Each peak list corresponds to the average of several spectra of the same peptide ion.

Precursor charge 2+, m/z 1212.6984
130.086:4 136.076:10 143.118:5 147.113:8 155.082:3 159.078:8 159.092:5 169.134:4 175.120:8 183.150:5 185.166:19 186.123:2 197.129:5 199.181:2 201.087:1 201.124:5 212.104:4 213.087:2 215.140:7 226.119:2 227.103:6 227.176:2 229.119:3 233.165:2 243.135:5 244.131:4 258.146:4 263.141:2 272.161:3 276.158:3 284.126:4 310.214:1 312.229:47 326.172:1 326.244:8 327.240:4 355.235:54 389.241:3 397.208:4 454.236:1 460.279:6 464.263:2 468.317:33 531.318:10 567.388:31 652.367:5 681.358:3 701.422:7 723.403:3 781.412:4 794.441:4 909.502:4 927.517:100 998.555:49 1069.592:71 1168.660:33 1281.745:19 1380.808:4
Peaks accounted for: 147.11 y1 +K, 276.16 y2 +E, 389.24 y3 +L, 460.28 y4 +A, 531.32 y5 +A, 701.42 y7 +GI, 927.52 y9 +PE, 998.56 y10 +A, 1069.59 y11 +A, 1168.66 y12 +V, 1281.75 y13 +L, 1380.81 y14 +V, 130.09 y1-NH3, 258.15 y2-H2O, 909.50 y9-H2O, 201.12 internal-SI, 215.14 internal-LE-CO, 227.10 internal-PE, 243.14 internal-LE, 284.13 internal-PEG, 312.23 internal-VLV, 326.24 internal-LVL, 355.24 internal-LVAA, 397.21 internal-PEGI
Assignment: KAGC(cam)SSIKVLVLVAAPEGIAALEK - 99%
Mods: carbamidomethylation on C4 | Explained intensity: 70% | Bonds covered: 12 of 23

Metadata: Sample: Escherichia coli. Fragmentation = HCD.